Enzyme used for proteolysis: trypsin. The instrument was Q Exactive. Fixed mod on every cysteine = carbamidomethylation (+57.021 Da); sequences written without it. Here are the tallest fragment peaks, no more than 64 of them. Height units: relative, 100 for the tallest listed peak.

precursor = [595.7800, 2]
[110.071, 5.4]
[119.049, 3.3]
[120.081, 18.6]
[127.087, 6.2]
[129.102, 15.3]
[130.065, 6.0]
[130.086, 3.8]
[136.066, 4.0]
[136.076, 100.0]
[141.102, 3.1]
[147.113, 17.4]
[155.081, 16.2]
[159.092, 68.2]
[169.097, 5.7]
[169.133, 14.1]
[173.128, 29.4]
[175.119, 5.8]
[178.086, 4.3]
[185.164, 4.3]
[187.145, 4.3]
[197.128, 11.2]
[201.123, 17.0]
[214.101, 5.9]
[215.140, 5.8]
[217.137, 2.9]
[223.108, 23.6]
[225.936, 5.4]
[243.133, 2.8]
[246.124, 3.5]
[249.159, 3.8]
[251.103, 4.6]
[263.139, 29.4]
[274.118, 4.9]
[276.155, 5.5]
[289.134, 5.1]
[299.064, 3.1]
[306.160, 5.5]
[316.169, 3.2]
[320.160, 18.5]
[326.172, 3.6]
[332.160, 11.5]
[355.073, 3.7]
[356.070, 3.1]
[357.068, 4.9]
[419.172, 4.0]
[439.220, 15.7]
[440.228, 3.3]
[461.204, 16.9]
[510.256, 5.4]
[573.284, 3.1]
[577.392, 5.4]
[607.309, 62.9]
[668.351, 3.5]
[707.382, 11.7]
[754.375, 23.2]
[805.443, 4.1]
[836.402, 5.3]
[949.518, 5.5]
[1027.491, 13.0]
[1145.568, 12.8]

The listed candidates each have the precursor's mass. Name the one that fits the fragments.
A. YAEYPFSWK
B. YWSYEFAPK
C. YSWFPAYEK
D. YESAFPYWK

YSWFPAYEK, candidate C. b and y ions matched to peaks: 2 for A, 3 for B, 8 for C and 2 for D.

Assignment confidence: confident
Fragment ions: 120.08 [imm. F]; 129.10 [y1-H2O]; 130.09 [y1-NH3]; 136.08 [imm. Y]; 141.10 [internal-PA-CO]; 147.11 [y1]; 159.09 [imm. W]; 169.10 [internal-PA]; 223.11 [a2]; 246.12 [internal-SW-CO]; 251.10 [b2]; 274.12 [internal-SW]; 276.16 [y2]; 332.16 [internal-PAY]; 419.17 [b3-H2O]; 439.22 [y3]; 461.20 [internal-PAYE]; 510.26 [y4]; 607.31 [y5]; 754.38 [y6]; 1027.49 [y8]